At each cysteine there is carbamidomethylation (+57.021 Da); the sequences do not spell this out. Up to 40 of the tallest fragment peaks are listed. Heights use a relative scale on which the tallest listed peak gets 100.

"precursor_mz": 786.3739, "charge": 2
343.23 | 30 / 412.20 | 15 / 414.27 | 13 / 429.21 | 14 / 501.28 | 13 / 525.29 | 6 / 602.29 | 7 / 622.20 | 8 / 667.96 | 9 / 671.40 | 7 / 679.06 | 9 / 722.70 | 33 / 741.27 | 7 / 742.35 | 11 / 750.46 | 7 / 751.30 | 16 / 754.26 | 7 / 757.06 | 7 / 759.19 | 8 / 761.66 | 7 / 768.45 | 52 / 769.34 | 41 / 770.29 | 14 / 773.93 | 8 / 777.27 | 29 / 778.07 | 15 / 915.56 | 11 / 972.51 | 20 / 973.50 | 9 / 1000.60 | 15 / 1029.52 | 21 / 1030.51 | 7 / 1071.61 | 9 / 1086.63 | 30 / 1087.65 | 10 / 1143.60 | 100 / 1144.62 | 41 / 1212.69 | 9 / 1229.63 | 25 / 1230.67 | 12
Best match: GASNVGGGGEPSTSAPAR
Probability: 99%
Could also be: n/a
PTMs: none
Molecular formula: C62H102N22O26
Theoretical neutral mass: 1570.7336 Da
Bond coverage: 11 of 17
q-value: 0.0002
Protein: Pseudouridine synthase I TruA alpha/beta domain-containing protein (CHLRE_02g086050v5, A0A2K3E0W3)
Location: 47-64
Organism: Chlamydomonas reinhardtii
Explained peaks:
y3: 343.23
b5-NH3: 412.20
y4: 414.27
b5: 429.21
y5: 501.28
b7-H2O: 525.29
y6: 602.29
y7-H2O: 671.40
y15 2+: 679.06
y16 2+: 722.70
y8-H2O or b10-H2O: 768.45
p-H2O 2+: 777.27
y9: 915.56
y10: 972.51
y10 isotope: 973.50
y11: 1029.52
y11 isotope: 1030.51
b13: 1071.61
y12: 1086.63
y12 isotope: 1087.65
y13: 1143.60
y13 isotope: 1144.62
b15: 1229.63
b15 isotope: 1230.67

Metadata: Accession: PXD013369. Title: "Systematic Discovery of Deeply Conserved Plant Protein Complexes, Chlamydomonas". Sample organism: Chlamydomonas reinhardtii. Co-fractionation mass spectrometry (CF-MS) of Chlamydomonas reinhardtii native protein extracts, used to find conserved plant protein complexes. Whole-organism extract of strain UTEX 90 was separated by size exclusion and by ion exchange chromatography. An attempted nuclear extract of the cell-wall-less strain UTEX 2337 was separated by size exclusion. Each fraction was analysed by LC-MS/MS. Recorded for this sample: run type: fraction series; strain: UTEX 2337 (cell wall-less); material: whole cells; extract: nuclear extract (CelLytic PN kit); method: size exclusion fractionation (BioSep-SEC-s4000), Orbitrap Fusion; fraction: 27. The protein sample was treated with trypsin for digestion. MS2 resolution: low (0.5 m/z tolerance).